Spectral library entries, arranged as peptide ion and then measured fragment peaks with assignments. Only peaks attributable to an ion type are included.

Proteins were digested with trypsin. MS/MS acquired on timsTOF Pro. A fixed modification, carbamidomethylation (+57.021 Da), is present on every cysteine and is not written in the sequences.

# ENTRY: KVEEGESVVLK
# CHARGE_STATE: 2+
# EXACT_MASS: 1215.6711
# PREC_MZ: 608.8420
- 260.199 (1) y2
- 545.364 (1) y5
- 731.428 (3) y7
- 741.336 (1) b7-18
- 759.354 (3) b7
- 858.419 (4) b8
- 860.476 (2) y8
- 957.490 (5) b9
- 989.515 (12) y9
- 1070.572 (3) b10
- 1088.582 (7) y10
- 1216.677 (100) p
Reliability: 0.99

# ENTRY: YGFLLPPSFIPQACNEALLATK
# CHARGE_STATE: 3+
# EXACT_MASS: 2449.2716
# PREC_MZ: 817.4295
- 368.158 (8) b3
- 429.210 (9) int PPSF
- 432.279 (5) y4
- 453.247 (8) a4
- 481.240 (17) b4
- 542.293 (8) int PPSFI
- 566.330 (20) a5
- 594.323 (22) b5
- 649.330 (3) y12-18^2
- 691.379 (3) b6
- 859.483 (13) y8
- 875.462 (3) b8
- 1019.503 (3) y9
- 1022.531 (14) b9
- 1090.550 (8) y10
- 1135.623 (6) b10
- 1315.661 (98) y12
- 1856.953 (100) y17
Reliability: 0.99

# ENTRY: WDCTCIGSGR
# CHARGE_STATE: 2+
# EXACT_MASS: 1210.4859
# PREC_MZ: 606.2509
- 232.141 (2) y2
- 302.112 (8) b2
- 359.167 (2) y4-17
- 376.192 (48) y4
- 422.114 (6) int CTC
- 434.147 (2) a3
- 489.277 (34) y5
- 535.195 (3) a4
- 537.138 (3) int DCTC
- 563.187 (4) b4
- 631.299 (3) y6-18
- 649.306 (81) y6
- 732.341 (10) y7-18
- 750.354 (74) y7
- 893.356 (2) y8-17
- 910.382 (80) y8
- 1007.407 (3) y9-18
- 1008.391 (7) y9-17
- 1025.408 (100) y9
Reliability: 0.99